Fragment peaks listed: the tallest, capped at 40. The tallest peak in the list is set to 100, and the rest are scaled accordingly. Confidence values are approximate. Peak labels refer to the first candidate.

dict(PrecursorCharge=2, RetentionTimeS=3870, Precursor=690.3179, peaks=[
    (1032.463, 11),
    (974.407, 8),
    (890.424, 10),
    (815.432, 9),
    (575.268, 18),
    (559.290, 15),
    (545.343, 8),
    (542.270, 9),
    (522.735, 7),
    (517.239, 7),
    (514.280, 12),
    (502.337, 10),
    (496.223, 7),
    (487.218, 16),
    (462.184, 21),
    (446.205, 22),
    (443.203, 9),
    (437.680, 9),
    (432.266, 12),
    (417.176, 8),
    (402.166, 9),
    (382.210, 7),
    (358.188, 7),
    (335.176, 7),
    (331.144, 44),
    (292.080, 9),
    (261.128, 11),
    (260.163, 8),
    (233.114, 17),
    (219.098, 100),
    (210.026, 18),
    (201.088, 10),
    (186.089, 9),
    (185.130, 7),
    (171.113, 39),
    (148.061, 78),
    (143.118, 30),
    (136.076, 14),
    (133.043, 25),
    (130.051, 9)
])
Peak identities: 130.051 y(1)-18, 133.043 Imm-C(cam), 143.118 a(2), 148.061 y(1), 171.113 b(2), 201.088 y(2)-18, 219.098 y(2), 292.080 internal C[Carbamidomethyl]M, 331.144 b(3), 417.176 internal SNNT, 446.205 internal MISN, 462.184 b(4), 575.268 b(5), 974.407 b(9)-17, 1032.463 y(10)-17
ID: AVC[Carbamidomethyl]MISNNTAVAE
ID confidence: 99%
Also possible: none in contention
PTMs: carbamidomethylation on C3
Precursor error: -0.6 ppm
Share of listed intensity explained: 63%
Backbone bonds with an ion: 6 of 12
Cleavage: one end was not made by the enzyme

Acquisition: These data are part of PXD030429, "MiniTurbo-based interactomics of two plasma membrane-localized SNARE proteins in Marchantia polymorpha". This sample is of Marchantia polymorpha origin. The study sets up miniTurbo-based proximity biotin labelling in the liverwort Marchantia polymorpha, using the plasma membrane SNARE proteins MpSYP12A and MpSYP13B as baits. Streptavidin pulldowns are compared with a Myc co-immunoprecipitation approach to identify candidate interactors of each SNARE. The proteins had been digested by trypsin. Instrument used: Q Exactive. Fragmentation used: HCD.